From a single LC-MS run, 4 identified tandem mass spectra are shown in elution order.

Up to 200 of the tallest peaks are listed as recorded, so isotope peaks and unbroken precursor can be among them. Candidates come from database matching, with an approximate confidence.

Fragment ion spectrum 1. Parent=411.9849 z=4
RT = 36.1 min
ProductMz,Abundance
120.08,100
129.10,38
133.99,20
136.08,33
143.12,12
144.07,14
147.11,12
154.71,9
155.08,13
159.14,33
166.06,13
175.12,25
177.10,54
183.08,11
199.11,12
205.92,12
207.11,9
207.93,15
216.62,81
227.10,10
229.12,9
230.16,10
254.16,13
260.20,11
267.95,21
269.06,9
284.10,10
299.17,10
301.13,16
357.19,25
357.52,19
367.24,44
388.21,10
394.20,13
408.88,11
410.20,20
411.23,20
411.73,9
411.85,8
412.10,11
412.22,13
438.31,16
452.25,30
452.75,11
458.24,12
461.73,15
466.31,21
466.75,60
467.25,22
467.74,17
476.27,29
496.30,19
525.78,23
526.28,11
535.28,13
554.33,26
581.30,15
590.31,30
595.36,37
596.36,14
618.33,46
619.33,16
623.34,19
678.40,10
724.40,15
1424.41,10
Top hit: RPIVEFSLEDRRK (confidence 0.99)
Theoretical neutral mass: 1643.9107 Da
Mass error: -0.1 ppm
Bond coverage: 7 of 12
Precursor neutral mass: 1643.910 Da
Peaks accounted for: imm. F 120.08; y1-H2O 129.10; y1 147.11; b3-H2O^2 175.12; y3^2 230.16; b2 254.16; b3 367.24; a4 438.31; y7^2 452.25; y7^2 M+1 452.75; b4 466.31; y8^2 525.78; y9-H2O^2 581.30; y9^2 590.31; b5 595.36; b5 M+1 596.36

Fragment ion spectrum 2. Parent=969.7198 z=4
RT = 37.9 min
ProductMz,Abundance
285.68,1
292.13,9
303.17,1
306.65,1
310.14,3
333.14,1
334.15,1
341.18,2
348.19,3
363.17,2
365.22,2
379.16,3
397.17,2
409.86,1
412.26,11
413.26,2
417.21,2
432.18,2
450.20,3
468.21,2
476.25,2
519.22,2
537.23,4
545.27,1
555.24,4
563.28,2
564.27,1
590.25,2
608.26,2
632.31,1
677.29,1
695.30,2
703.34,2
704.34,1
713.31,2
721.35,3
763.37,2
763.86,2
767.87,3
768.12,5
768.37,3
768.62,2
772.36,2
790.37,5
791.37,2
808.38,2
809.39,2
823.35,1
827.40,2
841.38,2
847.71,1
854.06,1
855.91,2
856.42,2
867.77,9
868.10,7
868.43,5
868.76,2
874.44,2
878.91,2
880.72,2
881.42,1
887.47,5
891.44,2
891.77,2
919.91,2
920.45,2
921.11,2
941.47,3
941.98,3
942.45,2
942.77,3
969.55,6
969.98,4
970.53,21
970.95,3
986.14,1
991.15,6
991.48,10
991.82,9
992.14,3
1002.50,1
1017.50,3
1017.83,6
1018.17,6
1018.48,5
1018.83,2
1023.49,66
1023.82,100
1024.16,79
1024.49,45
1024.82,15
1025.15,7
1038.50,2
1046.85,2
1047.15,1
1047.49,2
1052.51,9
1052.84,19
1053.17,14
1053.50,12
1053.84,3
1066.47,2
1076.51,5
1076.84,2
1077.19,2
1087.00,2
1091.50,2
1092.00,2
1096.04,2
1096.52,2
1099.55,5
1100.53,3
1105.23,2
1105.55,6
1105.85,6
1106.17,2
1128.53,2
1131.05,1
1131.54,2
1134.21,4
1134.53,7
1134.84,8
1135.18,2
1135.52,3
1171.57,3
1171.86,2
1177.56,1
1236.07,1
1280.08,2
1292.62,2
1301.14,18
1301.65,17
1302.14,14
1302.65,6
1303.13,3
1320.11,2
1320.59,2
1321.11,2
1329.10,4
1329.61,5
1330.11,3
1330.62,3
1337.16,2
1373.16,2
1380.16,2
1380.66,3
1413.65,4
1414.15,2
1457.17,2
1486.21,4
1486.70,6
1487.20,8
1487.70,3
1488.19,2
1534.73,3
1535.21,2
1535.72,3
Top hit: IAYQSSASPPDSAPGSVANGHGGGRSQHTVDTTSSVPAPK (confidence 0.90)
Theoretical neutral mass: 3874.8470 Da
Mass error: +0.8 ppm
Bond coverage: 15 of 39
Precursor neutral mass: 3874.850 Da
Peaks accounted for: int. YQ 292.13; int. PPD 310.14; int. SSAS 333.14; int. PGSV 341.18; b3 348.19; int. AYQ 363.17; int. VPAP 365.22; int. YQS 379.16; int. SPPD 397.17; y4 412.26; y4 M+1 413.26; int. AYQS 450.20; int. PPDSA 468.21; b4 476.25; b5-H2O 545.27; b5 563.28; b6-H2O 632.31; b7-H2O 703.34; b7-H2O M+1 704.34; b7 721.35; b8-H2O 790.37; b8-H2O M+1 791.37; b8 808.38; b8 M+1 809.39; y27^3 867.77; y27^3 M+1 868.10; y9 887.47; y28^3 891.44; y28^3 M+1 891.77; y29^3 920.45; y19^2 941.47; y31^3 991.15; y31^3 M+1 991.48; y31^3 M+2 991.82; b10 1002.50; y32^3 1023.49; y32^3 M+1 1023.82; y32^3 M+2 1024.16; y32^3 M+3 1024.49; y21^2 1038.50; y33^3 1052.51; y33^3 M+1 1052.84; y33^3 M+2 1053.17; y33^3 M+3 1053.50; y22-NH3^2 1087.00; y23^2 1131.05; y23^2 M+1 1131.54; y36^3 1134.21; y36^3 M+1 1134.53; y24-H2O^2 1171.57; y27-NH3^2 1292.62; y27^2 1301.14; y27^2 M+1 1301.65; y27^2 M+2 1302.14; y27^2 M+3 1302.65; b28-NH3^2 1329.10; b28-NH3^2 M+1 1329.61; b28-NH3^2 M+2 1330.11; b28-NH3^2 M+3 1330.62; y29^2 1380.16; y29^2 M+1 1380.66; y31^2 1486.21; y31^2 M+1 1486.70; y31^2 M+2 1487.20; y31^2 M+3 1487.70; y32^2 1534.73

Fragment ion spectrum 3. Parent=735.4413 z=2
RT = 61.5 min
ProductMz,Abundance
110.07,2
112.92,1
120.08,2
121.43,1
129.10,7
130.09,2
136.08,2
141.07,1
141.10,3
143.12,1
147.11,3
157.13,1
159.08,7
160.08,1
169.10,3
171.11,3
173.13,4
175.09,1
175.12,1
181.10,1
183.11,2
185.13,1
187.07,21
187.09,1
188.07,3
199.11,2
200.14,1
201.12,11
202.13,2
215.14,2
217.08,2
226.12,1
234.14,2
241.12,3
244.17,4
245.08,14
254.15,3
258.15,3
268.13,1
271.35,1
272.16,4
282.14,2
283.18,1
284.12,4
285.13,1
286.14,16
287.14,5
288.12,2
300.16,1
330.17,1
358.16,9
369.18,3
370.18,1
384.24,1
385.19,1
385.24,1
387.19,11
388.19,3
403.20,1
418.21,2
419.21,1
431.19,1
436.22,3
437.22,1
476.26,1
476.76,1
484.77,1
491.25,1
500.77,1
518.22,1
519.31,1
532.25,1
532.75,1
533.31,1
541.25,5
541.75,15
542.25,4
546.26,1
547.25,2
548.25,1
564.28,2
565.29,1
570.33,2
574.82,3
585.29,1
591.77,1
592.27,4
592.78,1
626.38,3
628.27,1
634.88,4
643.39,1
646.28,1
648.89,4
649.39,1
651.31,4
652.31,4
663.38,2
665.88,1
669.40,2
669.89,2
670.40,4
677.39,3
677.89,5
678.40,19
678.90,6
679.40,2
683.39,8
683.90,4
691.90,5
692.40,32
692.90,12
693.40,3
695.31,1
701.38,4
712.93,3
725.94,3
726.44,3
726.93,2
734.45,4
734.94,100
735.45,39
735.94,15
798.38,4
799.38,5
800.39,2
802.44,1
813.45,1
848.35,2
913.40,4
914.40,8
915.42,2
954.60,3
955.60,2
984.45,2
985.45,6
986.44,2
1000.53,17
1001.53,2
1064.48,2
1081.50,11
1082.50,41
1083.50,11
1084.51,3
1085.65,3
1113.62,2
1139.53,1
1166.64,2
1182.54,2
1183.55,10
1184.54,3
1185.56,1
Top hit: LASIMSKLPLATPK (confidence 0.90)
Theoretical neutral mass: 1468.8687 Da
Mass error: -0.5 ppm
Bond coverage: 7 of 13
Precursor neutral mass: 1468.868 Da
Peaks accounted for: y1-H2O 129.10; y1-NH3 130.09; y1 147.11; a2 157.13; b2 185.13; y2 244.17; b3-H2O 254.15; b3 272.16; b4 385.24; b10-NH3^2 519.31; y6 626.38; y12^2 643.39; y13-H2O^2 669.89; parent^2 735.45; parent^2 M+1 735.94; y9 954.60; y9 M+1 955.60; y10 1085.65
Apparently also in the isolation window: DEILPTTPISEQK (2+), giving b2 245.08; b3 358.16; y4 491.25; y6 701.38; y7 802.44; y9 1000.53; y10 1113.62

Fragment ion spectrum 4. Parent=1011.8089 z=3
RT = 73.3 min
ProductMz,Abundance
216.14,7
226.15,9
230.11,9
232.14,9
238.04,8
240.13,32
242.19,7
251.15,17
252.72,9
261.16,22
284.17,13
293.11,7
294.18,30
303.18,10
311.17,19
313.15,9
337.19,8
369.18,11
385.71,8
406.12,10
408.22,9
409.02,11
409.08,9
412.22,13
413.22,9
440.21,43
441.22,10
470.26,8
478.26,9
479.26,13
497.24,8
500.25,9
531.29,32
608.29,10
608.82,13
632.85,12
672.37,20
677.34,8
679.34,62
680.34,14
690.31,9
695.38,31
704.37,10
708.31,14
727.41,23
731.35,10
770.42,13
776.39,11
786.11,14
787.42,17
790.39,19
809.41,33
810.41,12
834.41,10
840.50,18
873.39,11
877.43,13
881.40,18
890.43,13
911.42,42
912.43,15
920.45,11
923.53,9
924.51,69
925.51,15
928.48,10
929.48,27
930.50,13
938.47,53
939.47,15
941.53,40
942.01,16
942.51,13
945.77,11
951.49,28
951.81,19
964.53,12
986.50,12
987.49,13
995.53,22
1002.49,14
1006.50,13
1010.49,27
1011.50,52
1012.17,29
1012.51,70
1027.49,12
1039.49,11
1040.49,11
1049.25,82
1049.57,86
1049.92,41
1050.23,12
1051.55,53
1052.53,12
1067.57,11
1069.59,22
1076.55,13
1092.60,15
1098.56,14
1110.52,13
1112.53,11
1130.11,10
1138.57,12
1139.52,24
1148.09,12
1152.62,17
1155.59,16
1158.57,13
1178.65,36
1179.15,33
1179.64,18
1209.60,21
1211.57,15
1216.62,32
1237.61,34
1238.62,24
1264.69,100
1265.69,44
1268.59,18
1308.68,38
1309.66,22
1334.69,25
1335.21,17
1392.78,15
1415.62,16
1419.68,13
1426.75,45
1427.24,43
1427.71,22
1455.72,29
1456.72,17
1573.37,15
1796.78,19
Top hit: SRSGVSSSYVEEM[Oxidation]YFAWLENPQSVHK (confidence 0.90)
Theoretical neutral mass: 3032.3974 Da
Mass error: +2.4 ppm
Bond coverage: 13 of 25
Precursor neutral mass: 3032.405 Da
Peaks accounted for: y2 284.17; a3 303.18; int. PQS 313.15; int. EEM[Oxidation] 406.12; int. PQSV 412.22; y4 470.26; y6 695.38; b13^2 708.31; y7 809.41; y7 M+1 810.41; b9 911.42; b9 M+1 912.43; y8-H2O 920.45; y8 938.47; y8 M+1 939.47; b18-H2O^2 1039.49; y9 1051.55; b11 1139.52; y10 1237.61; y10 M+1 1238.62; b12 1268.59; y11 1308.68; b13 1415.62; y12 1455.72; y12 M+1 1456.72; b16 1796.78

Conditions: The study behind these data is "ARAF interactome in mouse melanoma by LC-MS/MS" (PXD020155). The biological source of the sample is Mus musculus. Proteolytic enzyme: trypsin. Mass spectrometer: Q Exactive HF-X. Fragmentation method: HCD.